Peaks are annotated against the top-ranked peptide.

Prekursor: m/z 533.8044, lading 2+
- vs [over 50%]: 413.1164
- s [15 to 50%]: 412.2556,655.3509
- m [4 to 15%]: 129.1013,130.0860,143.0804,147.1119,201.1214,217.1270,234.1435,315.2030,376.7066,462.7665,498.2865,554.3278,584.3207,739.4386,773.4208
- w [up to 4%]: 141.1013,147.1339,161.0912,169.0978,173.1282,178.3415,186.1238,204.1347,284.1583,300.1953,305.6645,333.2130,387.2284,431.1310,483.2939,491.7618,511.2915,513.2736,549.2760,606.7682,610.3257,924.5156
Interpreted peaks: y1 +K 147.11 | y3 +PA 315.20 | y4 +P 412.26 | y5 +A 483.29 | y6 +A 554.33 | y7 +K(cam) 739.44 | y9 +GQ 924.52 | y9(2+) 462.77 | y10(2+) +A 498.29 | b2 +AA 143.08 | b5 +GQK(cam) 513.27 | b6 +A 584.32 | b7 +A 655.35 | b8(2+) +P 376.71 | y1-H2O 129.10 | y1-NH3 130.09 | y2-NH3 201.12 | int(AP-CO) 141.10 | int(AP) 169.10
Likeliest peptide: AAGQK(cam)AAPPAK (90%)
Modifications: carbamidomethylation on K5 | Molecular formula: C46H79N15O14 | Theoretical neutral mass: 1065.5931 Da | Error: +1.1 ppm | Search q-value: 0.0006 | Residues the ladder does not order: G3-Q4, P9-A10

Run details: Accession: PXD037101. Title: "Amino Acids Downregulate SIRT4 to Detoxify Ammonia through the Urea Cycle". The sample under study is from Mus musculus. The study asks how amino acids regulate ammonia removal and shows that SIRT4 removes lysine carbamylation from ornithine transcarbamylase (OTC K307) to inactivate it. These two runs are carbamyl-lysine-enriched peptide analyses of mouse liver, used to screen for carbamylated proteins. The sample: material: liver; extract: carbamyl-lysine peptide immunoenrichment. Cleaved with trypsin. Note that the data were acquired on Orbitrap Fusion Lumos with HCD fragmentation.